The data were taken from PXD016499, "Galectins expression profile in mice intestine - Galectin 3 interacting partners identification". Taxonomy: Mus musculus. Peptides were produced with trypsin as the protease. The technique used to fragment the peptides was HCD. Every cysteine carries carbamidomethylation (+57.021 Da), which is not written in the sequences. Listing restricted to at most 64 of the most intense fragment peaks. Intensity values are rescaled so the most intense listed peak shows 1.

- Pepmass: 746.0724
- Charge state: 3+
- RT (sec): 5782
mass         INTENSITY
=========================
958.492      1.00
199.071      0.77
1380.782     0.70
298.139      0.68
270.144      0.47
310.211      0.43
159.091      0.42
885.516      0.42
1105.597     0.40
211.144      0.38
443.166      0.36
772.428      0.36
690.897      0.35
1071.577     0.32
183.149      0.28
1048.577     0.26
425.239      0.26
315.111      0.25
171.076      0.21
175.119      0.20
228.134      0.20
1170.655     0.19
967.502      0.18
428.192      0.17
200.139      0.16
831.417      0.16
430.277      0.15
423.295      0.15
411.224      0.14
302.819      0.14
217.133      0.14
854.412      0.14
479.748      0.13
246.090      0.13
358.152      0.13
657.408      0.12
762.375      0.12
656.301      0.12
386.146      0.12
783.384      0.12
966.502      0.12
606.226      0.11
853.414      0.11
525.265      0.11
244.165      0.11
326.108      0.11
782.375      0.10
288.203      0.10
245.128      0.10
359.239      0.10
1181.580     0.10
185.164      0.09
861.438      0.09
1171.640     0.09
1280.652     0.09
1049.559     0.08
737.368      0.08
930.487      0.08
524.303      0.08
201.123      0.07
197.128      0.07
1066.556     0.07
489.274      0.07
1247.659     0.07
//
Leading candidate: [Delta:H(2)C(2)]-DGVINMSIPIVLPVSADDKAR
Conf.: very likely
Cleavages seen: 13 of 20; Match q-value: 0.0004; Measured neutral mass: 2235.195 Da
Identified fragments:
958.49: y9
199.07: b2
1380.78: y13
298.14: b3
270.14: a3
310.21: internal PIV
211.14: internal IP
690.90: y13^2
1071.58: y10
183.15: internal IP-CO
171.08: a2
175.12: y1
228.13: internal IN
1170.66: y11
200.14: internal KA
423.30: internal IPIV
411.22: b4
479.75: y9^2
246.09: internal NM
762.38: y7
656.30: b6
525.27: b5
861.44: y8
201.12: internal SI
197.13: internal PV
1066.56: b10
489.27: y4